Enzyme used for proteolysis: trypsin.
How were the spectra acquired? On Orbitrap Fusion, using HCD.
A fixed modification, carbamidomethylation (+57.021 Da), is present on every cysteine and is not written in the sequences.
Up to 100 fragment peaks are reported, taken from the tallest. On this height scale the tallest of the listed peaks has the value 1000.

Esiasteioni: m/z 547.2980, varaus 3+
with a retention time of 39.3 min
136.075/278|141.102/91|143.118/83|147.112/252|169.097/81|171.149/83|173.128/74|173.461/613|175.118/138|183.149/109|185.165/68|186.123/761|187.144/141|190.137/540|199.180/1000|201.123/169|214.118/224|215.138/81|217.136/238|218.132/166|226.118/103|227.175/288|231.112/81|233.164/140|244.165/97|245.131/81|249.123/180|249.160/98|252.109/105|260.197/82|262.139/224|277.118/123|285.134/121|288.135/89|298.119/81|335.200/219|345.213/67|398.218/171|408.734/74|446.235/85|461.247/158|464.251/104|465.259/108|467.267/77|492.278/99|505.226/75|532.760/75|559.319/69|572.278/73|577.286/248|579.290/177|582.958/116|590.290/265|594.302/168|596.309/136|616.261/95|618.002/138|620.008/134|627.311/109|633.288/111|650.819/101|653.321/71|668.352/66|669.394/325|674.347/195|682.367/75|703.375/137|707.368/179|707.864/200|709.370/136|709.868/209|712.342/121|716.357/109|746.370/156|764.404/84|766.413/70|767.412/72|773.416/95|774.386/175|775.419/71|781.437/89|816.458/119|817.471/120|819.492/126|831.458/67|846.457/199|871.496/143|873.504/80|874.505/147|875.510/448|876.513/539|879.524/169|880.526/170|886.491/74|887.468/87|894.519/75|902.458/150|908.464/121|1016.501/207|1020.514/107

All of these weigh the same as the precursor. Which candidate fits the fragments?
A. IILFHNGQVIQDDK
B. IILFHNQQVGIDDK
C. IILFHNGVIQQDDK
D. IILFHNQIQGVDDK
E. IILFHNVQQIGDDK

Option C.

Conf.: 99%
Identified fragments:
- 147.112: y1
- 199.180: a2
- 227.175: b2
- 262.139: y2
- 398.218: int LFH
- 505.226: y4
- 577.286: y10^2
- 616.261: y5-17
- 633.288: y5
- 650.819: y11^2
- 707.368: y12^2
- 707.864: y12^2 M+1
- 746.370: y6
- 876.513: b8-18
- 894.519: b8
- 902.458: y8
- 1016.501: y9